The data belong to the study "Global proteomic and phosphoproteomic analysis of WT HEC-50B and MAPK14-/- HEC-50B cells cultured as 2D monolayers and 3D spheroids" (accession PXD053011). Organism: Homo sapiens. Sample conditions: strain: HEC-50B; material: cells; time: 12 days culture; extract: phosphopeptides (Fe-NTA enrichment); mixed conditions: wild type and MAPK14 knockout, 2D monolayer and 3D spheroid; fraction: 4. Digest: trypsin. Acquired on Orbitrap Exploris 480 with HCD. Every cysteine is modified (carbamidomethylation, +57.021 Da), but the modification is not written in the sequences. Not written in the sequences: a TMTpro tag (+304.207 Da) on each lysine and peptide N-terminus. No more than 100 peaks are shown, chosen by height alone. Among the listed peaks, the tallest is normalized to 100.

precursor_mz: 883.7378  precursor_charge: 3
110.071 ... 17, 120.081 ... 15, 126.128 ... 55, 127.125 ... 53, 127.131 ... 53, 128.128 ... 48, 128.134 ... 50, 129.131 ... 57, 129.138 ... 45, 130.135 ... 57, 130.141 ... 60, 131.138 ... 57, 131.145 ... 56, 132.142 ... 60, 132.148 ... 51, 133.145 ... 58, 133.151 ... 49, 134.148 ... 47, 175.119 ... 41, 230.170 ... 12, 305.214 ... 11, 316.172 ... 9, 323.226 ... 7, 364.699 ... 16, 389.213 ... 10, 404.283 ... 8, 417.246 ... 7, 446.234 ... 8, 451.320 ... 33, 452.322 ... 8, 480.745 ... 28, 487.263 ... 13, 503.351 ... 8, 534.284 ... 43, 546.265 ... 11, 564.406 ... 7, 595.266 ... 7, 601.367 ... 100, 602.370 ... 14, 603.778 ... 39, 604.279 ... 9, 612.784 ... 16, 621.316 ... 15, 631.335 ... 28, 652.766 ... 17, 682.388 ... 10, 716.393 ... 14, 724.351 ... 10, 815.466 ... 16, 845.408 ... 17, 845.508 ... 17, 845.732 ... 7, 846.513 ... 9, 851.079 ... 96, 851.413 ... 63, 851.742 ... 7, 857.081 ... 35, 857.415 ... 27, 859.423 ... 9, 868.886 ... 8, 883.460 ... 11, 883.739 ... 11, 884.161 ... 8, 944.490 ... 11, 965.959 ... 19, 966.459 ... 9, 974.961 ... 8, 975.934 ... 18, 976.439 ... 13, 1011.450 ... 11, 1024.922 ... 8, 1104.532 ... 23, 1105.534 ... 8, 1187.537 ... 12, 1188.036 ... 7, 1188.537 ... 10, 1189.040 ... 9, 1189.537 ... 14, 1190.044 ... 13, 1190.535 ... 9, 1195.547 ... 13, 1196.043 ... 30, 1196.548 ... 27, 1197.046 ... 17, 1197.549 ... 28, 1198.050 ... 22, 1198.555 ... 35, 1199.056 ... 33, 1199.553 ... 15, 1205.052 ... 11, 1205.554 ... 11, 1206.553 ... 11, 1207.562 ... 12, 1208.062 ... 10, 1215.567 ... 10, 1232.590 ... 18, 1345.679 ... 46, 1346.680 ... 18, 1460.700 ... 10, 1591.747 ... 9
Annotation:
175.12,y(1) +R
417.25,y(3) +LE
601.37,y(5) +AL
716.39,y(6) +D
815.47,y(7) +V
1104.53,y(9) +CE
1232.59,y(10) +Q
1345.68,y(11) +I
1460.70,y(12) +D
1591.75,y(13) +M
621.32,b(3) +SND
389.21,b(4)(2+) +R
446.23,b(5)(2+) +N
652.77,b(8)(2+) +S[Phospho]MD
1024.92,b(14)(2+)
1215.57,y(10)-17
965.96,y(16)-98(2+)
480.75,b(6)-98(2+)
546.27,b(7)-98(2+)
1206.55,b(8)-98
603.78,b(8)-98(2+)
724.35,b(10)-98(2+)
868.89,b(12)-98(2+)
975.93,b(14)-98(2+)
1011.45,b(15)-98(2+)
851.08,parent-98(3+)
883.74,parent(3+)
305.21,tag ion
126.13,reporter ion
127.13,reporter ion
127.13,reporter ion
128.13,reporter ion
128.13,reporter ion
129.13,reporter ion
129.14,reporter ion
130.14,reporter ion
130.14,reporter ion
131.14,reporter ion
131.15,reporter ion
132.14,reporter ion
132.15,reporter ion
133.15,reporter ion
133.15,reporter ion
134.15,reporter ion
602.37,y(5) 13C
604.28,b(8)-98(2+) 13C
851.41,parent-98(3+) 13C
851.74,parent-98(3+) 13C2
966.46,y(16)-98(2+) 13C
976.44,b(14)-98(2+) 13C
1105.53,y(9) 13C
1207.56,b(8)-98 13C
1346.68,y(11) 13C
First choice: SNDRNS[Phospho]MDIQCEVDALLER
Reliability: 0.99
Modifications: phosphorylation on S6
Elemental formula: C97[13C]7H175N30[15N]2O42PS2
Monoisotopic mass: 2648.1896 Da
Mass error: +0.7 ppm
Share of listed intensity explained: 69%
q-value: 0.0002
Source protein: Kinesin-like protein KIF23 (KIF23, Q02241)
Order taken from the database: S1-D3, C11-E12, A15-L16, L17-E18